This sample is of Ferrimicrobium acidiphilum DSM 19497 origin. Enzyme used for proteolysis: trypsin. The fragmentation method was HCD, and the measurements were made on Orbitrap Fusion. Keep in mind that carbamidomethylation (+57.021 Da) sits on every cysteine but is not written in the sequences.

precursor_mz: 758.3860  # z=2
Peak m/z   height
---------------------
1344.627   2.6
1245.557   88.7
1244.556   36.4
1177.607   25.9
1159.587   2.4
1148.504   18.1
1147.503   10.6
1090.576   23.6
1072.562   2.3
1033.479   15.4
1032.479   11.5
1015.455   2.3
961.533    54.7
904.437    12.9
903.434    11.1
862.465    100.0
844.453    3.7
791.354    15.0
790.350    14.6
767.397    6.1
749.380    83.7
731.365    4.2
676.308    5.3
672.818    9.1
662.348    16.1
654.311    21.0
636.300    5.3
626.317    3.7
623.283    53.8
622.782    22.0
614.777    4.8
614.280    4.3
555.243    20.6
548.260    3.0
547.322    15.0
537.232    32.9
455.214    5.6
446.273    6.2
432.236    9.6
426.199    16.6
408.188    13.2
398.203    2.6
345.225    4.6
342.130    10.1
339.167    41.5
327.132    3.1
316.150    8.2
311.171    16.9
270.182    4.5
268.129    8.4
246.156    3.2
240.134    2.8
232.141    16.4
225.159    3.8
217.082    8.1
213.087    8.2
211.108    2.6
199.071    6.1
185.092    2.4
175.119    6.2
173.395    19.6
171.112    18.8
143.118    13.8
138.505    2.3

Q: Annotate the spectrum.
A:
y1: 175.119
y2: 232.141
y3: 345.225
y4: 446.273
y5: 547.322
y6: 662.348
y7: 749.380
y8: 862.465
y9: 961.533
y10: 1090.576
y11: 1177.607
b2: 211.108
b3: 268.129
b4: 339.167
b5: 426.199
b6: 555.243
b7: 654.311
b8: 767.397
y7-H2O: 731.365
y8-H2O: 844.453
y10-H2O: 1072.562
y11-H2O: 1159.587
b5-H2O: 408.188
b6-H2O: 537.232
b7-H2O: 636.300
a3: 240.134
a4: 311.171
a5: 398.203
a7: 626.317
int(SE-H2O): 199.071
int(SE): 217.082
int(SEV): 316.150

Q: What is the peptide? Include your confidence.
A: (pyro)-QVGASEVISDTTIGR
Probability correct: 0.99
Likely also present: GIVPDELNEDWAR/2 at m/z 757.37, with b2 171.112, y2 246.156, b3 270.182, y3 432.236, y5 676.308, y6 790.350, y7 903.434, y8 1032.479, y9 1147.503, y10 1244.556